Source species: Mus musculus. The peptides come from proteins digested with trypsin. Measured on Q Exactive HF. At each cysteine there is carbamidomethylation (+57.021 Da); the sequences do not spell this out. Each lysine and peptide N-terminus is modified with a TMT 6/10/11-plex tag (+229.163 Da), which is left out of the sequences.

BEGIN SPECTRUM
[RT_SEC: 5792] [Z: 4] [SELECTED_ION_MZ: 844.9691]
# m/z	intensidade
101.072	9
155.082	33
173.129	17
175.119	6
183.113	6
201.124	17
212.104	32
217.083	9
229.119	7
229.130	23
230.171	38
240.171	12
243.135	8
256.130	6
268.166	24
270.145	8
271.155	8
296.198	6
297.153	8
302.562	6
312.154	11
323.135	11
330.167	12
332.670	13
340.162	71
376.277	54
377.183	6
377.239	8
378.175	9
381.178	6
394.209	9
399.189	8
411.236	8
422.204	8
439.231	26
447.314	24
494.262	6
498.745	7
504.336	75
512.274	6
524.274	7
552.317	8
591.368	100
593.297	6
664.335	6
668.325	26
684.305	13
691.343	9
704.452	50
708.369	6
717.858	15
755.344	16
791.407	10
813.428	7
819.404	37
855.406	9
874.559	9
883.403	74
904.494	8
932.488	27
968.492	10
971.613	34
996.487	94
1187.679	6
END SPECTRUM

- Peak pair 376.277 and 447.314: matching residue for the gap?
  The gap equals 71.037 and corresponds to alanine (A), which has a residue mass of 71.037.

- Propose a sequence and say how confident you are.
  FM(+15.99)CAQLPNQVLESISIIDTPGILSGAK - confident

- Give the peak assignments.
  Q immonium 101.072 | PG internal 155.082 | SI-CO internal 173.129 | SI-H2O internal 183.113 | SI internal 201.124 | PN internal 212.104 | ES internal 217.083 | ID internal 229.119 | tag ion 230.171 | LE internal 243.135 | TPG internal 256.130 | PGI internal 268.166 | LES-H2O internal 312.154 | LES internal 330.167 | PNQ internal 340.162 | y1 376.277 | b1 377.239 | PNQV internal 439.231 | y2 447.314 | y3 504.336 | b2 524.274 | PNQVL internal 552.317 | y4 591.368 | b3 684.305 | b4-CH4SO 691.343 | y5 704.452 | b4 755.344 | b5-CH4SO 819.404 | a5 855.406 | y7 874.559 | b5 883.403 | b6-CH4SO 932.488 | a6 968.492 | y8 971.613 | b6 996.487 | y10 1187.679

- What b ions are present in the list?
  b1, b2, b3, b4, b5 and b6.